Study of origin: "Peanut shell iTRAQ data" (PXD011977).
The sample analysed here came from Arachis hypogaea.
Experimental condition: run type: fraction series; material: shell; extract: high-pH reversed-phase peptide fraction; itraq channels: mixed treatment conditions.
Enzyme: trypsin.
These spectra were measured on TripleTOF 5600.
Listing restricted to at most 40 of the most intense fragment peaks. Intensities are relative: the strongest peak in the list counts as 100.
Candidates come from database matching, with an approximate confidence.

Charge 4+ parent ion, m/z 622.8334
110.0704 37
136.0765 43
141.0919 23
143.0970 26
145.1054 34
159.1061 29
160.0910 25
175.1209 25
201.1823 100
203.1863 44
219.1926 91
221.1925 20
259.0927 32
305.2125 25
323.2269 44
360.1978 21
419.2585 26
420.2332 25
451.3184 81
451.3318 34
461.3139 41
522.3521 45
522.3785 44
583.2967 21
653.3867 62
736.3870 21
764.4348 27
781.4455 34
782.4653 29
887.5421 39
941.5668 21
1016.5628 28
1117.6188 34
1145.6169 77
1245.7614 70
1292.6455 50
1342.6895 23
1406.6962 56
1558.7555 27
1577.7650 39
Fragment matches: 451.3184 = y1 +K[+304.2054], 522.3521 = y2 +A, 653.3867 = y3 +M, 781.4455 = y4 +Q, 461.3139 = b1 +[+304.2054]-R, 887.5421 = b5, 1016.5628 = b6 +E, 1145.6169 = b7 +E, 1292.6455 = b8 +M[+15.9949], 1406.6962 = b9 +N, 764.4348 = y4-NH3, 1342.6895 = b9-CH4SO, 1577.7650 = b11-NH3, 1117.6188 = a7, 305.2125 = tag ion
Interpretation: [+304.2054]-RPVTEEEM[+15.9949]NSTLQMAK[+304.2054]
Est. probability: 99%
Calculated mass: 2487.2923 Da | Matched intensity: 42% | Bonds covered: 10 of 15 | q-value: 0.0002 | From protein: B3 domain-containing protein (Ahy_B06g086045, A0A444YWI1) | Protein's organism: Arachis hypogaea | Neutral mass: 2487.304 Da